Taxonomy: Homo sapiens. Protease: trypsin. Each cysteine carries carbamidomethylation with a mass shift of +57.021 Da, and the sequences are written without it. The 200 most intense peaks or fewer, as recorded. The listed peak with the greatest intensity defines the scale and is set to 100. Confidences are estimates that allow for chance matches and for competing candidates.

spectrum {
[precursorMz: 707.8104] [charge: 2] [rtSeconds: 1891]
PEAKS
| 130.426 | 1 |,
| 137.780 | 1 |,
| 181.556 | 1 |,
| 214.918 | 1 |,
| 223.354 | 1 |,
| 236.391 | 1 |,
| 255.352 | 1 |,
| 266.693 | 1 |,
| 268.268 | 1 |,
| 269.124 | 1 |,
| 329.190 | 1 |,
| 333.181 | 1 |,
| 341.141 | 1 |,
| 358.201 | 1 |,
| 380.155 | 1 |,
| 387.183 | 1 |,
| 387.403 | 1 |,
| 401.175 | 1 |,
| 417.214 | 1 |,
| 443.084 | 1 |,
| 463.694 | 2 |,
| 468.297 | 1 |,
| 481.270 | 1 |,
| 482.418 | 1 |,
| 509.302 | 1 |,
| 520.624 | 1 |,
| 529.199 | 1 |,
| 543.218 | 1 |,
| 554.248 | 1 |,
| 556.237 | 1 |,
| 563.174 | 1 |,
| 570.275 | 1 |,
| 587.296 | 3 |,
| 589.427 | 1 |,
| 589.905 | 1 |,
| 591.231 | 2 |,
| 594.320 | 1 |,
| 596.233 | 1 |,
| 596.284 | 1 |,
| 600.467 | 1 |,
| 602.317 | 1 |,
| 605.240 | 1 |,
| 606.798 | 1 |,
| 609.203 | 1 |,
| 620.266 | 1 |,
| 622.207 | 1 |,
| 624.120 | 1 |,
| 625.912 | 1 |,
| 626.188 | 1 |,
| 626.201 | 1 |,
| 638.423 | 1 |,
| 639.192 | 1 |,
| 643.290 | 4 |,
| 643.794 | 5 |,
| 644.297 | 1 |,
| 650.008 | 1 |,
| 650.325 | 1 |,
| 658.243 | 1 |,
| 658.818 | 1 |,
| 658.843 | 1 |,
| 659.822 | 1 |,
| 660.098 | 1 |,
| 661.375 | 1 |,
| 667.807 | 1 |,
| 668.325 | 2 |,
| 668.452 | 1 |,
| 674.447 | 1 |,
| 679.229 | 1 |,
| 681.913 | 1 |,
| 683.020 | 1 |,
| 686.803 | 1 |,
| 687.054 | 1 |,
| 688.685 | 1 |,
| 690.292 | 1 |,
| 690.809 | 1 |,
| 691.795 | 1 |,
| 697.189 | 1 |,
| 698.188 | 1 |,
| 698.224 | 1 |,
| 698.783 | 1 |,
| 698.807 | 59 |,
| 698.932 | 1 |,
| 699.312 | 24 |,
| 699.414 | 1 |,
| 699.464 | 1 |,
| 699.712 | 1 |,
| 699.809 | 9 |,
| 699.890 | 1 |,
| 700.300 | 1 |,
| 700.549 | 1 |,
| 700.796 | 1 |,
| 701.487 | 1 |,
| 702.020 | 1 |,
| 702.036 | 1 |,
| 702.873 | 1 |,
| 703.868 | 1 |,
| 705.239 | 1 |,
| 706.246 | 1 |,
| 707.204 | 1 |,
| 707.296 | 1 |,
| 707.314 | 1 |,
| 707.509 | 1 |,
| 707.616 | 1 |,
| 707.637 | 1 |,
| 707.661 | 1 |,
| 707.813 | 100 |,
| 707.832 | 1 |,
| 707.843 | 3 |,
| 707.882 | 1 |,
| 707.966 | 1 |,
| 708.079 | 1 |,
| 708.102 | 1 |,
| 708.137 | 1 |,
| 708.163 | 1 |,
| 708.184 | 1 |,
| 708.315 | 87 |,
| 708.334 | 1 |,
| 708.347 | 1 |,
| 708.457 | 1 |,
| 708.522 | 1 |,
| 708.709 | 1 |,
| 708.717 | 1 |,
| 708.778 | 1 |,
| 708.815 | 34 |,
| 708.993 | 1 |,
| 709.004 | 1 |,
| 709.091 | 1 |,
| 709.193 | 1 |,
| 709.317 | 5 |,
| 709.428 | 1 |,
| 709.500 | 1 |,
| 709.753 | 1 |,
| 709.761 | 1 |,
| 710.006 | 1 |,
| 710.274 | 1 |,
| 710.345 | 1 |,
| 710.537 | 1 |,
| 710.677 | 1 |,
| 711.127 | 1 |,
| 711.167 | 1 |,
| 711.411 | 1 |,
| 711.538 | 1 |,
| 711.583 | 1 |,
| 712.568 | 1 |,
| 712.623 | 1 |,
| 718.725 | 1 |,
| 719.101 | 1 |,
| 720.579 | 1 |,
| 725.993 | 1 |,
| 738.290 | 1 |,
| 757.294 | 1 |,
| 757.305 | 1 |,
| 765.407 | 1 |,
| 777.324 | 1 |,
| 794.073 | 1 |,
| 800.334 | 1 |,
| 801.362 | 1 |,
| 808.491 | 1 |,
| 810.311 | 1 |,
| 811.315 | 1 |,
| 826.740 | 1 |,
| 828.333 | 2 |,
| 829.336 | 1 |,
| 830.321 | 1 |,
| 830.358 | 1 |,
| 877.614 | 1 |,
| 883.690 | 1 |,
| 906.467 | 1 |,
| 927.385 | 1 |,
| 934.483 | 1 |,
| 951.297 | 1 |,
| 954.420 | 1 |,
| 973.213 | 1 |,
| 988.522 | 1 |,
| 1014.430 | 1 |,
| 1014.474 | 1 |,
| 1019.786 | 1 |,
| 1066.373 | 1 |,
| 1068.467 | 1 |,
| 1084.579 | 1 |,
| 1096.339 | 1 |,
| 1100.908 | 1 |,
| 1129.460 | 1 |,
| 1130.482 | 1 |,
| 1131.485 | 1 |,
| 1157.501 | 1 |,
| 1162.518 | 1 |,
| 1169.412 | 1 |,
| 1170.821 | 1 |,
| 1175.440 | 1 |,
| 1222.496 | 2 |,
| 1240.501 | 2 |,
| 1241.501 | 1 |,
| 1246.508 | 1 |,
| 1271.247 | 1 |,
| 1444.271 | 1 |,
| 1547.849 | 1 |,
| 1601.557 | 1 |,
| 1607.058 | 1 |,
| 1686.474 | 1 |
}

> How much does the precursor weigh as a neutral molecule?
Neutral mass: 1413.606 Da; formula: (m/z − 1.00728) × 2.

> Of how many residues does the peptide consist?
Peptide length = 10 residues.

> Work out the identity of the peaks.
587.30	y4
1129.46	y8
643.29	y9²⁺
401.18	b3
757.29	b5
828.33	b6
556.24	b8²⁺
1240.50	b9
570.28	y4-NH3
269.12	b2-NH3
626.20	b4-H2O
810.31	b6-H2O
1222.50	b9-H2O
800.33	a6
658.82	precursor-H3PO4²⁺
698.81	precursor-H2O²⁺
707.81	precursor²⁺
643.79	y9²⁺+i
644.30	y9²⁺+2i
699.31	precursor-H2O²⁺+i
811.32	b6-H2O+i
829.34	b6+i
1241.50	b9+i

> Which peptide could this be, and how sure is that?
ERDY[Phospho]IAPWER
Probability: 99%

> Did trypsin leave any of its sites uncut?
n = 1; after R2.

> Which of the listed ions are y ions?
y4, y8 and y9.